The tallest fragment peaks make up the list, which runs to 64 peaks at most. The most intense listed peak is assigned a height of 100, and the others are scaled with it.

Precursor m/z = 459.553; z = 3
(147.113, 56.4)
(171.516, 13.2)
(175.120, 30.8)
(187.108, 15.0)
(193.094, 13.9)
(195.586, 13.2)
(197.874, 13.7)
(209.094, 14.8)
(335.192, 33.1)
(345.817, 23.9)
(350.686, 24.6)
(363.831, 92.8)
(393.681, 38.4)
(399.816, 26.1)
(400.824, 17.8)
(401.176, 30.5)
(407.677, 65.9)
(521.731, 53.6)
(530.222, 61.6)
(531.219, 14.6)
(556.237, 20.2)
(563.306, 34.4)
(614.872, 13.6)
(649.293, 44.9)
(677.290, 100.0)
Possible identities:
#1 REDEFHIDSTK (confidence 0.99)
Formula: C58H89N17O22; Calculated mass: 1375.6368 Da; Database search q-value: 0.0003; Measured neutral mass: 1375.637 Da
Fragment assignments:
147.113 y_1
335.192 y_3
563.306 y_5
350.686 y_6++
401.176 b_3
530.222 b_4
677.290 b_5
407.677 b_6++
521.731 b_8++
556.237 b_9-H2O++
649.293 a_5

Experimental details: Conditions of this sample: organism: Plasmodium falciparum. The peptides result from digestion with trypsin. Which fragmentation method? HCD.